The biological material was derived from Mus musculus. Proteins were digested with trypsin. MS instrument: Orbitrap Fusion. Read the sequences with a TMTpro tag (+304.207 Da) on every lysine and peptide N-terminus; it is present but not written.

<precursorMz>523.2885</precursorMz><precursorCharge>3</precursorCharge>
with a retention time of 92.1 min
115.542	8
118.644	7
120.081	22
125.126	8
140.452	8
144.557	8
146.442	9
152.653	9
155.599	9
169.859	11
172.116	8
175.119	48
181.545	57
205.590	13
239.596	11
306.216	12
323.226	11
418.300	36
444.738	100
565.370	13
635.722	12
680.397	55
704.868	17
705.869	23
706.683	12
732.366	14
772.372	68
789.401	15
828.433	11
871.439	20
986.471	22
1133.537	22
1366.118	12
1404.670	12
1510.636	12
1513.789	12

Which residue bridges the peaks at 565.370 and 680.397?
Delta = 115.027; match: aspartate (D) (residue mass 115.027).

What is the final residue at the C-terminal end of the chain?
R, arginine.

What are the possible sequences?
  LFDVGGQRSER (0.99)

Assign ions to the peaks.
y(8)^2: 444.738
y(7)-NH3: 772.372
b(3): 680.397
y(1): 175.119
b(1): 418.300
y(9)-NH3: 986.471
imm. F: 120.081
y(10)-NH3: 1133.537
y(8)-NH3: 871.439
y(7): 789.401
b(2): 565.370